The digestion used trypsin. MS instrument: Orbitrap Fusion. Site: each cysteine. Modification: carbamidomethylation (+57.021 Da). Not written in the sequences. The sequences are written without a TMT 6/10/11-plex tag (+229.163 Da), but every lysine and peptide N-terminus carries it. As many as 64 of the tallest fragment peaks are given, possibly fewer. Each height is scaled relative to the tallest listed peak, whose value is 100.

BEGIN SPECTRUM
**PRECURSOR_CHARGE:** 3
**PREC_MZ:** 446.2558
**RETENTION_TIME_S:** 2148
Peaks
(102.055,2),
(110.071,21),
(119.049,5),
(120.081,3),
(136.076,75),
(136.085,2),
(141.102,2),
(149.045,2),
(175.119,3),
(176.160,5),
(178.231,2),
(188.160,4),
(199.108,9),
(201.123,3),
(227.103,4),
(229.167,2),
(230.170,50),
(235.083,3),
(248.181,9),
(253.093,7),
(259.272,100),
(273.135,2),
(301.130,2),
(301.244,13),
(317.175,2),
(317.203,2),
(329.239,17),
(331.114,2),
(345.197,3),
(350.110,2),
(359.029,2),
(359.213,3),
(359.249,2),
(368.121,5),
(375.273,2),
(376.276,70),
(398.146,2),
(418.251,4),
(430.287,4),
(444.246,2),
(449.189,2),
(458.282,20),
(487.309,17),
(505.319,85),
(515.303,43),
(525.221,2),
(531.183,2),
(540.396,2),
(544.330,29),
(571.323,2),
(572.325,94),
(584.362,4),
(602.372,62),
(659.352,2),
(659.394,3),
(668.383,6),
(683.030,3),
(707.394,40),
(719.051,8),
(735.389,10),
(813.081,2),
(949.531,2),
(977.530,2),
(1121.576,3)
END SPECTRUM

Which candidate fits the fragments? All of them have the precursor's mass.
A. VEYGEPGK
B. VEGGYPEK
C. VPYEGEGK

Chosen: B (VEGGYPEK). Matched b and y ions stand at 4 for A, 8 for B and 2 for C.

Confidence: very strong
What each peak is: 376.276: y1, 505.319: y2, 602.372: y3, 329.239: b1, 458.282: b2, 515.303: b3, 572.325: b4, 735.389: b5, 359.249: y1-NH3, 584.362: y3-H2O, 301.244: a1, 430.287: a2, 487.309: a3, 544.330: a4, 707.394: a5, 199.108: int PE-CO, 227.103: int PE, 102.055: immonium E, 136.076: immonium Y, 230.170: tag ion